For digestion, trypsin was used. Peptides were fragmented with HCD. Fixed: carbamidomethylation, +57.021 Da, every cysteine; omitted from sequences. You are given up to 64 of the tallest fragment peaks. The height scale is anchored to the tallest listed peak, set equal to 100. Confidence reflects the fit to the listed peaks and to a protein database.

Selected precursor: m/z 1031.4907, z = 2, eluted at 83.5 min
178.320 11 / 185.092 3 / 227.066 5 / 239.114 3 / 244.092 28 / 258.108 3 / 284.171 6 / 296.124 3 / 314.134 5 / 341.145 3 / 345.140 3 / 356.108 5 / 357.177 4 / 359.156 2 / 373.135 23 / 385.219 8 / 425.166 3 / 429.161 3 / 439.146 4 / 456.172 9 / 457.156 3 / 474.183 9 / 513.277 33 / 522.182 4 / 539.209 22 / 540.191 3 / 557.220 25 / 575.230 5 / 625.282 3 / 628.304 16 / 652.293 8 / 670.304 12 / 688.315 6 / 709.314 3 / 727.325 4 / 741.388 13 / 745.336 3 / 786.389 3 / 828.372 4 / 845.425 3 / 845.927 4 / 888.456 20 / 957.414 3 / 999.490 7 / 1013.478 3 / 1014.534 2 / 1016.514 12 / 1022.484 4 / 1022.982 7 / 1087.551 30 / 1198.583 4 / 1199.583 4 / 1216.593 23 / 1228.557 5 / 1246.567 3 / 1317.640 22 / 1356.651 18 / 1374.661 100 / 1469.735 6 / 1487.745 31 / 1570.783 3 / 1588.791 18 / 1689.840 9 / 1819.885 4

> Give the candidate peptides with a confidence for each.
DQETTLGTEAQFLDGATHK (99%)

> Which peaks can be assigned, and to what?
ion	m/z
b2-17	227.066
TH internal	239.114
b2	244.092
QE internal	258.108
y2	284.171
QET-18 internal	341.145
a3	345.140
b3-17	356.108
LDGA internal	357.177
QET internal	359.156
b3	373.135
y3	385.219
b4-18	456.172
b4-17	457.156
b4	474.183
y5	513.277
b5-18	557.220
b5	575.230
y6	628.304
b6-18	670.304
b6	688.315
b7-18	727.325
y7	741.388
b7	745.336
y15-17(2+)	786.389
b8-18	828.372
y16(2+)	845.425
y16(2+) M+1	845.927
y8	888.456
b9-18	957.414
y9-17	999.490
y9	1016.514
p-18(2+)	1022.484
p-17(2+)	1022.982
y10	1087.551
y11-18	1198.583
y11-18 M+1	1199.583
y11	1216.593
y12	1317.640
y13-18	1356.651
y13	1374.661
y14-18	1469.735
y14	1487.745
y15-18	1570.783
y15	1588.791
y16	1689.840

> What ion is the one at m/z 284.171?
m/z 284.171 corresponds to y2, i.e. the last 2 residues (HK), charge 1+.

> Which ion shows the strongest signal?
Ion y13 is the peak at m/z 1374.661: the last 13 residues (GTEAQFLDGATHK), charge 1+.

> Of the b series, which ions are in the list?
b2, b3, b4, b5, b6 and b7.

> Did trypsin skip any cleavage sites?
It has none.